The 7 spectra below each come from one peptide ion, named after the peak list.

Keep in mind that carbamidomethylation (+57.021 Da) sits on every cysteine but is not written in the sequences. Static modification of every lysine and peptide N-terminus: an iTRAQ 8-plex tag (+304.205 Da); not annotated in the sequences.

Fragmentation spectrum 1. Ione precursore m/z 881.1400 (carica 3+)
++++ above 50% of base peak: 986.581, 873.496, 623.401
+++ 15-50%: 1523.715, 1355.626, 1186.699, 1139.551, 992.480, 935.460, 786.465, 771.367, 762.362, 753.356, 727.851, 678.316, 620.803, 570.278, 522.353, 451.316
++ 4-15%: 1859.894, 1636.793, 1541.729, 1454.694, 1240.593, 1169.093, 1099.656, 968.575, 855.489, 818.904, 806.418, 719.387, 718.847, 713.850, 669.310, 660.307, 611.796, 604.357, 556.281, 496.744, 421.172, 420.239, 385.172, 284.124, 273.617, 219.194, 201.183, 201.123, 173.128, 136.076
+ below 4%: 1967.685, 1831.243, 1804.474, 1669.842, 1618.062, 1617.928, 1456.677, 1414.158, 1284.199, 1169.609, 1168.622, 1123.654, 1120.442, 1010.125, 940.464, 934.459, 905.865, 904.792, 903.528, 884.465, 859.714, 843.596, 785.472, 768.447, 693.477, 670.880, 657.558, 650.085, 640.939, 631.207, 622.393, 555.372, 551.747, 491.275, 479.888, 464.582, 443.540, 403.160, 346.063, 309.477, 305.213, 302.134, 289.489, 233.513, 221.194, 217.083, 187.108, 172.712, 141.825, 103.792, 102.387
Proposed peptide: DALDSEGFTDVSILSYTAK as its M+1 isotope - 99%
Annotation:
imm. Y	136.076
int SI-CO	173.128
int VS	187.108
int SI	201.123
int SE	217.083
int DVS-H2O	284.124
int DVS	302.134
whole tag	305.213
b1	420.239
int SEGF	421.172
y1	451.316
b2	491.275
y2	522.353
b3	604.357
y3	623.401
b4	719.387
y4-H2O	768.447
y4	786.465
b5	806.418
y5-H2O	855.489
y5	873.496
b6	935.460
y6-H2O	968.575
y6	986.581
b7	992.480
y7	1099.656
b8	1139.551
y8	1186.699
b9	1240.593
b10	1355.626
b11	1454.694
b12-H2O	1523.715
b12	1541.729
b13-H2O	1636.793

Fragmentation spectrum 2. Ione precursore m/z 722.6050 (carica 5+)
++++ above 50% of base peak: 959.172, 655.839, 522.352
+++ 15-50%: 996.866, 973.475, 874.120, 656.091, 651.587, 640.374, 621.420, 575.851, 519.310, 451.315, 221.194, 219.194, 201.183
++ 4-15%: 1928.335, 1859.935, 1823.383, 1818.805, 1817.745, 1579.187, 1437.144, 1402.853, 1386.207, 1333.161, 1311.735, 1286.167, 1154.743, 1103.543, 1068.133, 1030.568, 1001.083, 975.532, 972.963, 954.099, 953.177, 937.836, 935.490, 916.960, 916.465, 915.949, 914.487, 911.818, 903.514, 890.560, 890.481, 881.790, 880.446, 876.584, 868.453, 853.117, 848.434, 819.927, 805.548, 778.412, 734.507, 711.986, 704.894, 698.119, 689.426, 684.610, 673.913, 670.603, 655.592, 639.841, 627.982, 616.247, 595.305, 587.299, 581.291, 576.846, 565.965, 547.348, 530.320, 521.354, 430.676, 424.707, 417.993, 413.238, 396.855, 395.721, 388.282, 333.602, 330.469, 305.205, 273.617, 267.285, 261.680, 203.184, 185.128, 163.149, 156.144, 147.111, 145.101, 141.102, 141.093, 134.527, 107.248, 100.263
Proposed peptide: NGEKIEEM[Oxidation]M[Oxidation]GADQNKLAALVAK - 99%
Precursor mass error: -2.8 ppm
Annotation:
int LA	185.128
y2 2+	261.680
y1	451.315
b4 2+	519.310
y2	522.352
int NK	547.348
b5 2+	575.851
b3-H2O	587.299
y3	621.420
b6 2+	640.374
b7 2+	704.894
y4	734.507
b8 2+	778.412
y5	805.548
b15 3+	874.120
y6	876.584
b10 2+	880.446
b16 3+	911.818
b11 2+	915.949
b11 2+ 13C	916.465
b11 2+ 13C2	916.960
b17 3+	935.490
b18 3+	959.172
b12 2+	973.475
b19 3+	996.866

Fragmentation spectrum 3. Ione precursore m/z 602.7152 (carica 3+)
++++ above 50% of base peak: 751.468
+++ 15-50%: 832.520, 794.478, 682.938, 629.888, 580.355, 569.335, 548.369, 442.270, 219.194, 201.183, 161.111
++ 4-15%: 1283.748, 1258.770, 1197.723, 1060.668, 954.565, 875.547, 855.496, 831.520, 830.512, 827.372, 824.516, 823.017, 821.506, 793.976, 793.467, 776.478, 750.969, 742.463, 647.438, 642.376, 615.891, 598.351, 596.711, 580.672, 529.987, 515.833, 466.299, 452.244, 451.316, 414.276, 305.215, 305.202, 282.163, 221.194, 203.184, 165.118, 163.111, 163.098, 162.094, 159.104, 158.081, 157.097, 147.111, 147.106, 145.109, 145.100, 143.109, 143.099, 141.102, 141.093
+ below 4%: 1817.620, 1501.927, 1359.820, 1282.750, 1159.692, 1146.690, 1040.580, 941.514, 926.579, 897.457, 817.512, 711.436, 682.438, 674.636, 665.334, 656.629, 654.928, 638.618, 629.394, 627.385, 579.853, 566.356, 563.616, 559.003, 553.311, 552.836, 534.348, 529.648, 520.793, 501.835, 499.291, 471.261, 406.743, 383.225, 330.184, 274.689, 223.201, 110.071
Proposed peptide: HGKVEVPK - 99%
Precursor mass error: -3.0 ppm
Annotation:
imm. H	110.071
y2 2+	274.689
whole tag	305.215
a1	414.276
b1	442.270
y1	451.316
b3 2+	466.299
b2	499.291
b4 2+	515.833
y2	548.369
b5 2+	580.355
p-H2O 3+	596.711
b6 2+	629.888
y3	647.438
y7 2+	682.938
y4	776.478
y5	875.547
b5	1159.692
b6	1258.770

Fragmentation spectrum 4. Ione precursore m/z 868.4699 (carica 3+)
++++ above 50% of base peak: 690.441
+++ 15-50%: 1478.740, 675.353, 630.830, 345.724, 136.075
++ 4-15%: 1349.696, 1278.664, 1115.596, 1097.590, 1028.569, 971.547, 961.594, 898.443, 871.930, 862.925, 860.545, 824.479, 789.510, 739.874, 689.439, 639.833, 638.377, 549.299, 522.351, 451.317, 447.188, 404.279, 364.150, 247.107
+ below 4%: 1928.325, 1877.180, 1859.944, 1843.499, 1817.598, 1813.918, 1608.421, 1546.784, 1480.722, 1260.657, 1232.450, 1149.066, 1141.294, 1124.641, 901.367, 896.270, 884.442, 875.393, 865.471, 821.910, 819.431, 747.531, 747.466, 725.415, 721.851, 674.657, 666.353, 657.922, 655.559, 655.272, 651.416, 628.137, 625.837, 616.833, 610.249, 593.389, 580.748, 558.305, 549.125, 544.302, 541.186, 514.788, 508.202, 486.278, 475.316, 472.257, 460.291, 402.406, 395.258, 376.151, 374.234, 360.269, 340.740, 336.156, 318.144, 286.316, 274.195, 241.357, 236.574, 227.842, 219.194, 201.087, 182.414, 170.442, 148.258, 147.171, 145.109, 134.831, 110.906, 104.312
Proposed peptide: VAYSVFGSYAEYTAVPAAK as its M+1 isotope - 99%
Annotation:
imm. Y	136.075
int AE	201.087
int YTA-H2O	318.144
int YTA	336.156
y4 2+	345.724
int YAE	364.150
y5 2+	395.258
b1	404.279
y1	451.317
b2	475.316
y2	522.351
y3	593.389
b3	638.377
y4	690.441
b4	725.415
y5	789.510
b5	824.479
y6	860.545
y7	961.594
b6	971.547
b7	1028.569
b8-H2O	1097.590
b8	1115.596
b9-H2O	1260.657
b9	1278.664
b10	1349.696
b11	1478.740

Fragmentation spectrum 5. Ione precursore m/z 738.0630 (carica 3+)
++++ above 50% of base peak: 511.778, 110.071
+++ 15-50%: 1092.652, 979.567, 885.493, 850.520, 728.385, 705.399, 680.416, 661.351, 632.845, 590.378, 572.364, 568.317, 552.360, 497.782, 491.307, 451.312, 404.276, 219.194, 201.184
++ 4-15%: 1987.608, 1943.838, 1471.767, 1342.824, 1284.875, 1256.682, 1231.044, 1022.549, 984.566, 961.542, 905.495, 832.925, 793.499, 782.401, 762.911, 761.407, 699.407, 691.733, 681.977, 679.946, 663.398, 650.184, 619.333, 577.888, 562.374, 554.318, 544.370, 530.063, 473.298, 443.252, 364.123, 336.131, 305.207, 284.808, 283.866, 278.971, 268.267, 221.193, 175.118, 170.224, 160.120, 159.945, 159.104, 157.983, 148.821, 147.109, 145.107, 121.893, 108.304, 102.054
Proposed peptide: VSVPS[Phospho]EHLEGLQTK - 99%
Precursor mass error: -4.1 ppm
Annotation:
imm. E	102.054
imm. H	110.071
whole tag	305.207
int VPS[Phospho]	364.123
b1	404.276
y1	451.312
b2-H2O	473.298
b2	491.307
b7-H3PO4 2+	511.778
y2	552.360
b8-H3PO4 2+	568.317
b3-H2O	572.364
b3	590.378
b9-H3PO4 2+	632.845
b10-H3PO4 2+	661.351
y3	680.416
p-H3PO4 3+	705.399
y11-H3PO4 2+	762.911
y4	793.499
y5	850.520
b6-H3PO4	885.493
y6-H2O	961.542
y6	979.567
b7-H3PO4	1022.549
y7	1092.652

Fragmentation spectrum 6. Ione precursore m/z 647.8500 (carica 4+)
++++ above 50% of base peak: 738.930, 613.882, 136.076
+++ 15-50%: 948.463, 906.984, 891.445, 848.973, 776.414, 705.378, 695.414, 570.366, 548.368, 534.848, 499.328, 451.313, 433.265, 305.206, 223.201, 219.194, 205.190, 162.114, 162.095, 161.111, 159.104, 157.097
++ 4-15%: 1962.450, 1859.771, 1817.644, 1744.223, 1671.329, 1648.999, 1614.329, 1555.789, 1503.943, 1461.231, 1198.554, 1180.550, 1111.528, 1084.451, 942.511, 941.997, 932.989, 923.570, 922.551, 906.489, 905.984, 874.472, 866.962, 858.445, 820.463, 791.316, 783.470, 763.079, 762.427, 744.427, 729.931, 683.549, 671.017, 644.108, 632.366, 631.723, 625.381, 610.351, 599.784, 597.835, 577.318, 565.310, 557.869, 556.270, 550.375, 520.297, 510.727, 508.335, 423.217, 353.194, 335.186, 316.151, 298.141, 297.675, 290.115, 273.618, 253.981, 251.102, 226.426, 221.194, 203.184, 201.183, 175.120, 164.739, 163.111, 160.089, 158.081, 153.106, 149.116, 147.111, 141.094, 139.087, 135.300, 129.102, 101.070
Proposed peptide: QSGQADGYSYSAANKK as its M+1 isotope - 99%
Annotation:
imm. Q	101.070
imm. Y	136.076
int YS	251.102
whole tag	305.206
b1	433.265
y1	451.313
y3 2+	499.328
b2	520.297
y4 2+	534.848
y5 2+	570.366
b3	577.318
y6 2+	613.882
y13 3+	671.017
y7 2+	695.414
b4	705.378
y8-H2O 2+	729.931
y8 2+	738.930
b5	776.414
y9 2+	820.463
y10 2+	848.973
b6	891.445
y11 2+	906.489
y11 2+ 13C	906.984
y12-H2O 2+	932.989
y12 2+	941.997
y12 2+ 13C	942.511
b7	948.463
b8	1111.528
b9-H2O	1180.550
b9	1198.554

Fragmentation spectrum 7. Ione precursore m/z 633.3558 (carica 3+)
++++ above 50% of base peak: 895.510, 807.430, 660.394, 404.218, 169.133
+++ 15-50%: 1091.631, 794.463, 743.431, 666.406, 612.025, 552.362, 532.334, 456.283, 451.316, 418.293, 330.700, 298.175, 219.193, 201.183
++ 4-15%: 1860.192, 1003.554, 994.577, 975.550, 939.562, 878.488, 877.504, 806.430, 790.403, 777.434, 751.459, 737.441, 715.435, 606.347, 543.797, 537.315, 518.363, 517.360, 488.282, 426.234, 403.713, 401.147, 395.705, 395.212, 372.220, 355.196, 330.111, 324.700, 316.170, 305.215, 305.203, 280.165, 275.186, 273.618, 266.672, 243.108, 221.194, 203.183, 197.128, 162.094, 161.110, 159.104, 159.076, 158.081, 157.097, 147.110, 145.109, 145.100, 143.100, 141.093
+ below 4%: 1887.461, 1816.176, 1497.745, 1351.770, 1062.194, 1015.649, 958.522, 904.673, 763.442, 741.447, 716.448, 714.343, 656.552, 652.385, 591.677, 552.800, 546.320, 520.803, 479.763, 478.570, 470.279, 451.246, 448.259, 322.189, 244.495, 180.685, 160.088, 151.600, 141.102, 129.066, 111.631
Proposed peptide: LNQM[Oxidation]PVTGANTK - 99%
Precursor mass error: -5.1 ppm
Annotation:
int GA	129.066
int TG	159.076
int PV-CO	169.133
int PV	197.128
int NQ	243.108
int PVT-H2O	280.165
int PVT	298.175
whole tag	305.215
y3-H2O 2+	324.700
int PVTG	355.196
b1	418.293
int PVTGA	426.234
y6 2+	448.259
y1	451.316
b2	532.334
y8-H2O 2+	537.315
y8 2+	546.320
y2	552.362
p-CH4SO 3+	612.025
b3	660.394
y3	666.406
y4	737.441
b4-CH4SO	743.431
y5-NH3	777.434
b4-NH3	790.403
y5	794.463
b4	807.430
y6-H2O	877.504
y6-NH3	878.488
y6	895.510
b6-CH4SO	939.562
a6	975.550
y7	994.577
b6	1003.554
y8	1091.631

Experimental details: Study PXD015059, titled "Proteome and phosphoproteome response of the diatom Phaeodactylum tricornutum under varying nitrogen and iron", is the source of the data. The specimen is from Phaeodactylum tricornutum. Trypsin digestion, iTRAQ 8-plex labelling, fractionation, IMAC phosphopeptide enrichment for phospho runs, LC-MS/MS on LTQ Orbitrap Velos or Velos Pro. Tandem mass spectra were obtained on LTQ Orbitrap Velos.